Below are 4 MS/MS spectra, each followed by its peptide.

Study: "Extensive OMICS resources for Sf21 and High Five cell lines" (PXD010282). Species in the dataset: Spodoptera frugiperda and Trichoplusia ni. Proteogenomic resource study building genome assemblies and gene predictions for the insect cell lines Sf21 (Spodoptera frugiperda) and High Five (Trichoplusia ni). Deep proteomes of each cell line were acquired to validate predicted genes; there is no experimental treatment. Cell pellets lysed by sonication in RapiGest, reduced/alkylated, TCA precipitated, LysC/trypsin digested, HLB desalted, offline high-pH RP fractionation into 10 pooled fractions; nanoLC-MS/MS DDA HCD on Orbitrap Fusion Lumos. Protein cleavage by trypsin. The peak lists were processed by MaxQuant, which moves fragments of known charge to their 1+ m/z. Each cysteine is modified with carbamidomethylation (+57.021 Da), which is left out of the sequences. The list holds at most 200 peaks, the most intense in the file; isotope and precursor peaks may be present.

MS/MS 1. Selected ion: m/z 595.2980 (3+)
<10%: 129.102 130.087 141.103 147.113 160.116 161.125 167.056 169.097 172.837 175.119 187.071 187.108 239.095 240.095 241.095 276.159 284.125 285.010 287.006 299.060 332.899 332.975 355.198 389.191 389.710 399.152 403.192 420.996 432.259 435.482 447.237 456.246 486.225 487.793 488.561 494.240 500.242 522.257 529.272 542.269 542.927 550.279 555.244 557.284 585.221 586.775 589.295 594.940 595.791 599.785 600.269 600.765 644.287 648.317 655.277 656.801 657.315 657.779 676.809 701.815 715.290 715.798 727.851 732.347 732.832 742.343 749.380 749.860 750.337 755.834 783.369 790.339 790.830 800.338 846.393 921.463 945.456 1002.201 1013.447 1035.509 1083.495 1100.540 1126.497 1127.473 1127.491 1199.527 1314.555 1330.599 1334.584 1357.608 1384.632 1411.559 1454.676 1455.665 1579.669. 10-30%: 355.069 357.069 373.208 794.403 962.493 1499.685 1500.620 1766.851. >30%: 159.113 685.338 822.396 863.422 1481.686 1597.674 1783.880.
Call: RASGAGGQHVNTTDSAVR
Certainty: strong
Intensity explained: 35% | Precursor neutral mass: 1782.872 Da
Peak assignments:
y1 +R: 175.119
y4 +SAV: 432.259
y7 +TTD: 749.380
y8 +N: 863.422
y9 +V: 962.493
y10^2 +H: 550.279
b7: 557.284
b8 +Q: 685.338
b9 +H: 822.396
b10 +V: 921.463
b11 +N: 1035.509
y5-H2O: 529.272
y7-NH3: 732.347
y8-NH3: 846.393
y9-NH3: 945.456
b9-NH3^2: 403.192
a9: 794.403
prec-H2O^3: 589.295
prec: 1783.880

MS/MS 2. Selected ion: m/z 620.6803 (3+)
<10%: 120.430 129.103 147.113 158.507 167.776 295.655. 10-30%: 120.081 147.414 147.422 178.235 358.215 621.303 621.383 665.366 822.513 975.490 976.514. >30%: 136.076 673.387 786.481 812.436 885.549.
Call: NKPLPDFYVIGLQEVK
Certainty: strong
Intensity explained: 73% | Protein match: Inositol polyphosphate 5-phosphatase K-like isoform X1 (LOC113498844, A0A7E5W2C2) | Precursor neutral mass: 1859.019 Da
Peak assignments:
y1 +K: 147.113
y6: 673.387
y7 +I: 786.481
y8 +V: 885.549
b6: 665.366
b7 +F: 812.436
b8 +Y: 975.490
y1-H2O: 129.103
Imm-F: 120.081
Imm-Y: 136.076

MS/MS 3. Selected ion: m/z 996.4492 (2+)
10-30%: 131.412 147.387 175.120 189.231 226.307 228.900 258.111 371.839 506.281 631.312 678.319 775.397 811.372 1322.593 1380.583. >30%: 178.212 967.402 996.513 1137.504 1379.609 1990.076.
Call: EQLNQGGQGLCEGDMVTR
Certainty: very strong
Intensity explained: 52% | Precursor neutral mass: 1990.884 Da
Peak assignments:
y1 +R: 175.120
y4 +MVT: 506.281
y6 +GD: 678.319
y8 +CE: 967.402
y10 +GL: 1137.504
y12 +GQ: 1322.593
y13 +G: 1379.609
y15^2 +NQ: 811.372
b2 +EQ: 258.111

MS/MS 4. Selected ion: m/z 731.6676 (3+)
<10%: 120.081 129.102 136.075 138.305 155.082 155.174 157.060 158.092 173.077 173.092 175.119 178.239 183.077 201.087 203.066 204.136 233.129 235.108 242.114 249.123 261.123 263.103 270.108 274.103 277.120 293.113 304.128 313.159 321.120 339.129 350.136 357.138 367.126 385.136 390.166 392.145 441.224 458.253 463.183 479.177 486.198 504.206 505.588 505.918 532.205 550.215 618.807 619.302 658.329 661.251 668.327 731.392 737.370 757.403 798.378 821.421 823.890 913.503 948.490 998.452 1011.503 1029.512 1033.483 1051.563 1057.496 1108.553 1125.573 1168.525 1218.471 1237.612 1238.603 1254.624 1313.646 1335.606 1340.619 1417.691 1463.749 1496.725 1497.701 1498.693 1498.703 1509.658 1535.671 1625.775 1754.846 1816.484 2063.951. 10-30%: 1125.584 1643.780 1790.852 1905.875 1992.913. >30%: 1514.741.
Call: EASDFEPYEPDRVAEPWR
Certainty: very strong
Intensity explained: 87% | Protein match: F-actin-capping protein subunit alpha (LOC113502320, A0A7E5WH02) | Precursor neutral mass: 2191.981 Da
Peak assignments:
y1 +R: 175.119
y3 +PW: 458.253
y5 +AE: 658.329
y6 +V: 757.403
y7 +R: 913.503
y9 +PD: 1125.584
y10 +E: 1254.624
y11 +Y: 1417.691
y12 +P: 1514.741
y13 +E: 1643.780
y14 +F: 1790.852
y15 +D: 1905.875
y16 +S: 1992.913
y17 +A: 2063.951
b2 +EA: 201.087
b5 +SDF: 550.215
b13: 1535.671
y1-NH3: 158.092
y3-NH3: 441.224
y8-NH3: 1011.503
y9-NH3: 1108.553
y10-H2O^2: 618.807
y12-H2O: 1496.725
y13-H2O: 1625.775
b2-H2O: 183.077
b3-H2O: 270.108
b4-H2O: 385.136
b5-H2O: 532.205
b6-H2O: 661.251
a2: 173.092
internal SD: 203.066
internal PY-CO: 233.129
internal DF-CO: 235.108
internal FE-CO: 249.123
internal PY: 261.123
internal DF: 263.103
internal ASD: 274.103
internal FE: 277.120
internal YE: 293.113
internal SDF: 350.136
internal EPY: 390.166
internal DFE: 392.145
internal SDFE: 479.177
Imm-F: 120.081
Imm-Y: 136.075